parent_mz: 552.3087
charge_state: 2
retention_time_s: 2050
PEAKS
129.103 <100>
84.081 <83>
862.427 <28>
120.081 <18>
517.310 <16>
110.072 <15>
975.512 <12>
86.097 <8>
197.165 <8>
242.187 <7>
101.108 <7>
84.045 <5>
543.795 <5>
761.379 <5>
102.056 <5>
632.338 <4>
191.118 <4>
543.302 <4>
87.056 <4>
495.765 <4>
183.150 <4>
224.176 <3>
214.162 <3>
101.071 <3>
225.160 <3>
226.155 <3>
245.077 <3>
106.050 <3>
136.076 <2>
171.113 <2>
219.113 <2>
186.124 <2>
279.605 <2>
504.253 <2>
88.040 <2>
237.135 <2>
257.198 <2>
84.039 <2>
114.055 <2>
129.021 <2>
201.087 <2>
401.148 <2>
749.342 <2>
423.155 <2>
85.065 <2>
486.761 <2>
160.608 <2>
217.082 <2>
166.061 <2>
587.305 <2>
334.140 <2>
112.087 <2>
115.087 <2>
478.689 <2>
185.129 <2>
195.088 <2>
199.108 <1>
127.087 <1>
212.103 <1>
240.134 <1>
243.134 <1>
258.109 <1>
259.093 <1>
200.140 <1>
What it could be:
  KLTEDTRQL (prob. 0.99)
PTMs: none | Precursor mass error: +4.2 ppm | From protein: U6 snRNA-associated Sm-like protein LSm7 (LSM7, Q9UK45) | Residues: 63-71 | Taxon: Homo sapiens | Order not fixed by the main ion series: T6-Q8
Annotation: y4 517.31, y5 632.34, y6 761.38, y7 862.43, y8 975.51, b2 242.19, b5 587.31, b8²⁺ 486.76, y2-NH3 243.13, b2-H2O 224.18, b2-NH3 225.16, a1 101.11, precursor-H2O²⁺ 543.30, precursor-NH3²⁺ 543.80, immonium E-H2O 84.05, immonium K-NH3 84.08, immonium L/I 86.10, immonium D 88.04, immonium Q 101.07, immonium E 102.06, immonium R-NH3 112.09

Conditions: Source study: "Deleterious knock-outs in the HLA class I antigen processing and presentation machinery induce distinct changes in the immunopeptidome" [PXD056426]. The sample was obtained from Homo sapiens. Keep in mind that nobody digested this sample with a protease before measuring it. Instrument: Q Exactive HF, HCD.